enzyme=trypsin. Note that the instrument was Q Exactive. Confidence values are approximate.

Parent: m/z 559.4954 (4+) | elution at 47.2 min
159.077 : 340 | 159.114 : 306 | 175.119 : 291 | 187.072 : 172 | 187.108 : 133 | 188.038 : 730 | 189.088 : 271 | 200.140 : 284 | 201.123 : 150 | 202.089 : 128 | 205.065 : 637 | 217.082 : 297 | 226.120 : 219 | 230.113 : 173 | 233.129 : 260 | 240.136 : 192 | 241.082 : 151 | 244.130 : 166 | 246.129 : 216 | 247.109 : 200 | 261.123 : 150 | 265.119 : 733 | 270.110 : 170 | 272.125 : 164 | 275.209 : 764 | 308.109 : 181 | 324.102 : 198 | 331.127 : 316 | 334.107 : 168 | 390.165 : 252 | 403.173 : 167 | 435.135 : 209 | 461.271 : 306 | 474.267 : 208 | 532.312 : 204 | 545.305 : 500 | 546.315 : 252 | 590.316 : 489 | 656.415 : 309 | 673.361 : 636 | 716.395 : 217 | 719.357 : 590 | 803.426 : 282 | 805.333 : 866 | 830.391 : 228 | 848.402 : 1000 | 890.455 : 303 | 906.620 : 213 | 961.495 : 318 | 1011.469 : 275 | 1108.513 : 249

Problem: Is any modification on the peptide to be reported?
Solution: Yes. To be listed: oxidation on M2 and carbamidomethylation on C5.

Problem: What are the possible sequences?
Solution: GM[Oxidation]EYC[Carbamidomethyl]IDKNPYEEEGEKK
Probability correct: 0.99

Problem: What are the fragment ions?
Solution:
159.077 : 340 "none" | 159.114 : 306 "none" | 175.119 : 291 "none" | 187.072 : 172 "none" | 187.108 : 133 "none" | 188.038 : 730 "none" | 189.088 : 271 "none" | 200.140 : 284 "none" | 201.123 : 150 "none" | 202.089 : 128 "none" | 205.065 : 637 "b2" | 217.082 : 297 "none" | 226.120 : 219 "none" | 230.113 : 173 "none" | 233.129 : 260 "none" | 240.136 : 192 "none" | 241.082 : 151 "none" | 244.130 : 166 "none" | 246.129 : 216 "none" | 247.109 : 200 "none" | 261.123 : 150 "none" | 265.119 : 733 "none" | 270.110 : 170 "b3-CH4SO" | 272.125 : 164 "none" | 275.209 : 764 "y2" | 308.109 : 181 "none" | 324.102 : 198 "none" | 331.127 : 316 "none" | 334.107 : 168 "b3" | 390.165 : 252 "internal PYE" | 403.173 : 167 "none" | 435.135 : 209 "none" | 461.271 : 306 "y4" | 474.267 : 208 "none" | 532.312 : 204 "none" | 545.305 : 500 "none" | 546.315 : 252 "none" | 590.316 : 489 "y5" | 656.415 : 309 "none" | 673.361 : 636 "none" | 716.395 : 217 "none" | 719.357 : 590 "y6" | 803.426 : 282 "none" | 805.333 : 866 "none" | 830.391 : 228 "y7-H2O" | 848.402 : 1000 "y7" | 890.455 : 303 "none" | 906.620 : 213 "none" | 961.495 : 318 "none" | 1011.469 : 275 "y8" | 1108.513 : 249 "y9"

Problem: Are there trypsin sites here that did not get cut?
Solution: 2, namely after K8 and K17.